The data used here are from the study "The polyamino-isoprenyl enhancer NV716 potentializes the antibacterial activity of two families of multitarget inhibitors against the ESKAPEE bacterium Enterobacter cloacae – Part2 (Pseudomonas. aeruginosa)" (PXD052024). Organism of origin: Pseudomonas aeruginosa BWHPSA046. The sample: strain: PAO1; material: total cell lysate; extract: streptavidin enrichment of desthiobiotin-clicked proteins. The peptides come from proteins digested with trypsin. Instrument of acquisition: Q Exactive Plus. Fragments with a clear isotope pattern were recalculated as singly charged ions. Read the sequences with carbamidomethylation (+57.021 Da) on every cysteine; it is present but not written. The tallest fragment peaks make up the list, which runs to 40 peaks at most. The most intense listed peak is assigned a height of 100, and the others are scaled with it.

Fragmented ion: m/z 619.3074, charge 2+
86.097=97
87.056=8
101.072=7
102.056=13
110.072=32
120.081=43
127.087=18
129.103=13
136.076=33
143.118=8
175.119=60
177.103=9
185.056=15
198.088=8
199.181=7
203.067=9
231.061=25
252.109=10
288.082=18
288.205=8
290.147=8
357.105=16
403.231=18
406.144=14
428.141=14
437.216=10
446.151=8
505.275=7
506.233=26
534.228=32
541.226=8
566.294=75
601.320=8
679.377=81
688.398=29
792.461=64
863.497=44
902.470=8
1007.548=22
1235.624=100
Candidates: {"DDGSALIYIDR": "99%"}
Mods: none
Formula: C53H84N14O20
Calculated mass: 1236.5986 Da
Matched intensity: 58%
Cleavages seen: 9 of 10
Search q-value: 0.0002
From protein: 3-isopropylmalate dehydratase large subunit (leuC, Q9HZA3)
Organism: Pseudomonas aeruginosa
Order not shown by the fragments: none
Fragment assignments: 86.097 (immonium L/I); 136.076 (immonium Y); 175.119 (y1+); 203.067 (a2+); 231.061 (b2+); 288.082 (b3+); 290.147 (y2+); 357.105 (b4-H2O+); 403.231 (y3+); 428.141 (b5-H2O+); 446.151 (b5+); 541.226 (b6-H2O+); 566.294 (y4+); 679.377 (y5+); 792.461 (y6+); 863.497 (y7+); 1007.548 (y9+)